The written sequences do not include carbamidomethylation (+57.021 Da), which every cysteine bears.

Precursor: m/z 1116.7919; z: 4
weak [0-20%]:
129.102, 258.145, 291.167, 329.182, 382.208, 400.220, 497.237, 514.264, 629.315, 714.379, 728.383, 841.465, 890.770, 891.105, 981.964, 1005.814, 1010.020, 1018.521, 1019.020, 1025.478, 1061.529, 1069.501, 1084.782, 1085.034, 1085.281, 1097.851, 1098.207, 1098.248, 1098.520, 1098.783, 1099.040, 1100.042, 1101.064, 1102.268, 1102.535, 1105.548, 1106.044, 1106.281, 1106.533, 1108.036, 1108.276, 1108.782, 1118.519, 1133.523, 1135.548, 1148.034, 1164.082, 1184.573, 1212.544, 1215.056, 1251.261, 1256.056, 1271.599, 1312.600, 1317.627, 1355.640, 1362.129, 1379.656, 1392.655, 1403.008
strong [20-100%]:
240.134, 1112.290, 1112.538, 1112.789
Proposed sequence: EKAANSLEAFIFETQDKLYQPEYQEVSTEEQREEISGK - 90%
Calculated monoisotopic mass: 4463.1292 Da
Error: +2.1 ppm
Organism: Homo sapiens
Precursor neutral mass: 4463.138 Da
Assignments: 291.167 = y3; 1392.655 = y12; 1069.501 = y18++; 1133.523 = y19++; 1215.056 = y20++; 1271.599 = y21++; 890.770 = y22+++; 1317.627 = y33+++; 1355.640 = y34+++; 1403.008 = y36+++; 258.145 = b2; 329.182 = b3; 400.220 = b4; 514.264 = b5; 714.379 = b7; 1061.529 = b10; 1018.521 = b18++; 1100.042 = b19++; 1164.082 = b20++; 129.102 = y1-H2O; 240.134 = b2-H2O; 382.208 = b4-H2O; 497.237 = b5-NH3; 1010.020 = b18-NH3++; 1112.290 = precursor-H2O++++; 1112.538 = precursor-NH3++++; 891.105 = y22+++ 13C; 1019.020 = b18++ 13C; 1112.789 = precursor-NH3++++ 13C

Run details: The sample analysed here came from Homo sapiens. Conditions of this sample: clinical group: histologically normal; time: fetal; material: ovary; extract: basic reversed-phase peptide fractionation; method: basic reversed-phase fractionation, LTQ Orbitrap Velos; fraction: 22. Digested with trypsin. MS2 fragmentation method: HCD.